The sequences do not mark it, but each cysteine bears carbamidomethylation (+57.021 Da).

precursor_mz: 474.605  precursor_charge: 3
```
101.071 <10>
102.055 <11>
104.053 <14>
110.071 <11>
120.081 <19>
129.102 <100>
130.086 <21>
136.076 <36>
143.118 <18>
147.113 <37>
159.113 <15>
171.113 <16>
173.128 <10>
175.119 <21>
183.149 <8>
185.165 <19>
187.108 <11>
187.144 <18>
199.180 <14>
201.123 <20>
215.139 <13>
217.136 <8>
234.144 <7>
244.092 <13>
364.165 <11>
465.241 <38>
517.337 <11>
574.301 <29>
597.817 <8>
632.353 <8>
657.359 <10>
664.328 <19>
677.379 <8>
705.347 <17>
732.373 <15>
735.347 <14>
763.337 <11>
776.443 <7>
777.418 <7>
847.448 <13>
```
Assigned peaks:
mz,ion
147.113,y1
517.337,y4
597.817,y10^2
664.328,b6
777.418,b7
129.102,y1-H2O
130.086,y1-NH3
101.071,immonium Q
102.055,immonium E
136.076,immonium Y
Plausible peptides:
1. KVSEYGLQLKEK [strong, 90%]
Modified residues: none | Matched intensity: 37% | Bonds covered: 5 of 11 | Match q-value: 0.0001 | Neutral mass: 1420.793 Da

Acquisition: The sample was digested using trypsin.